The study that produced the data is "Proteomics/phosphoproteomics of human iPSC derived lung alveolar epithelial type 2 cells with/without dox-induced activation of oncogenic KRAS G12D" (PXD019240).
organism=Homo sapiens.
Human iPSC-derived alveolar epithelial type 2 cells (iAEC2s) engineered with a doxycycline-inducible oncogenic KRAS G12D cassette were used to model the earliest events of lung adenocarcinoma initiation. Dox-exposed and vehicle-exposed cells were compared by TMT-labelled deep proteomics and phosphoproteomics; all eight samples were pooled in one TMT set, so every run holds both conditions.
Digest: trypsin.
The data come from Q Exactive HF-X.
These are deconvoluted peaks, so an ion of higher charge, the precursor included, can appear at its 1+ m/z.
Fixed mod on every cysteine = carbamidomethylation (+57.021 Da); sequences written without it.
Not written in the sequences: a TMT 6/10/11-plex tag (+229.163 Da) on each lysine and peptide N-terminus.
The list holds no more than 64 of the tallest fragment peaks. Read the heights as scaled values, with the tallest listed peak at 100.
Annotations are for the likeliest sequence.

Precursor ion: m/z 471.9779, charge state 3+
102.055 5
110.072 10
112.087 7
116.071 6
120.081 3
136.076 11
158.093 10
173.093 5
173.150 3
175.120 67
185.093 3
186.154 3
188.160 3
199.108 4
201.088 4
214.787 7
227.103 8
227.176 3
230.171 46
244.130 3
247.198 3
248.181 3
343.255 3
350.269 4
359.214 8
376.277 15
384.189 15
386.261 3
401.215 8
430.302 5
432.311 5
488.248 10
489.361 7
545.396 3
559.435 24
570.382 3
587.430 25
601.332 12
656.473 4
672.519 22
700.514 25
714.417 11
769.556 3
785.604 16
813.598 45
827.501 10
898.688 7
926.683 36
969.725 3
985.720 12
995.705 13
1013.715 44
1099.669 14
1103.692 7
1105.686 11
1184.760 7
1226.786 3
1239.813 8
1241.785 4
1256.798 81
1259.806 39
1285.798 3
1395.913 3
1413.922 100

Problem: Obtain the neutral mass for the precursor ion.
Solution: That works out to 1412.912 Da: (m/z − 1.00728) × 3.

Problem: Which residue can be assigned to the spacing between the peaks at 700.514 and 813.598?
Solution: The step is 113.084; leucine or isoleucine (L/I) has residue mass 113.084 and matches it.

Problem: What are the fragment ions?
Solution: 1413.922 [prec]; 175.120 [y1]; 230.171 [intact tag]; 813.598 [b3]; 1013.715 [b5]; 926.683 [b4]; 700.514 [b2]; 587.430 [b1]; 559.435 [a1]; 672.519 [a2]; 785.604 [a3]; 384.189 [y3-17]; 995.705 [b5-18]; 601.332 [y5]; 985.720 [a5]; 714.417 [y6]; 827.501 [y7]; 488.248 [y4]; 158.093 [y1-17]; 227.103 [int(PE)]; 1239.813 [b7]; 401.215 [y3]; 898.688 [a4]; 112.087 [immonium R-17]; 102.055 [immonium E]; 199.108 [int(PE-28)]; 185.093 [int(SP)]; 227.176 [int(IL)]

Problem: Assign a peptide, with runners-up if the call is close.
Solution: KILLSPER
Confidence in the match: firm, 99%

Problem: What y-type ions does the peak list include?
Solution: y1, y3, y4, y5, y6 and y7.